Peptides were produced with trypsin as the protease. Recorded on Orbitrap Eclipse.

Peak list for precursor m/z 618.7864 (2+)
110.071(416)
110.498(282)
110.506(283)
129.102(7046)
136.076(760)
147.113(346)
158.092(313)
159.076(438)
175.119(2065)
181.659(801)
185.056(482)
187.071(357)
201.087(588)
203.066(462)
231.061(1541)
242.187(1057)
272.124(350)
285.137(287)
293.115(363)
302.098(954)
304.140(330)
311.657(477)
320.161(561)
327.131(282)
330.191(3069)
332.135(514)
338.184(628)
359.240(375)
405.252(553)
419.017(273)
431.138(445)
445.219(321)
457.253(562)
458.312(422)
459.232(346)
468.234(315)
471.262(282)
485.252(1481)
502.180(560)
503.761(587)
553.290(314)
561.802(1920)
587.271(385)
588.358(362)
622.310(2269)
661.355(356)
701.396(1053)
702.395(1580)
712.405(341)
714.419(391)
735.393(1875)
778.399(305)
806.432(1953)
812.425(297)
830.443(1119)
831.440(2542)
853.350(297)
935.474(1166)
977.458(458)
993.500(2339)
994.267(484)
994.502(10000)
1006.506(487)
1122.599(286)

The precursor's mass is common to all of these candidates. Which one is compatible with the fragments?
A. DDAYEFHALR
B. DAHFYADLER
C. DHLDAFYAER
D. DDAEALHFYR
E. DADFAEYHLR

D, that is, DDAEALHFYR.

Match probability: 0.99
Interpreted peaks: 622.310 -> y4, 175.119 -> y1, 806.432 -> y6, 735.393 -> y5, 231.061 -> b2, 485.252 -> y3, 935.474 -> y7, 302.098 -> b3, 136.076 -> imm. Y, 338.184 -> y2, 503.761 -> y8^2, 502.180 -> b5, 1006.506 -> y8, 203.066 -> a2, 431.138 -> b4, 110.071 -> imm. H, 272.124 -> int AEA, 459.232 -> y7-H2O^2, 468.234 -> y7^2, 158.092 -> y1-NH3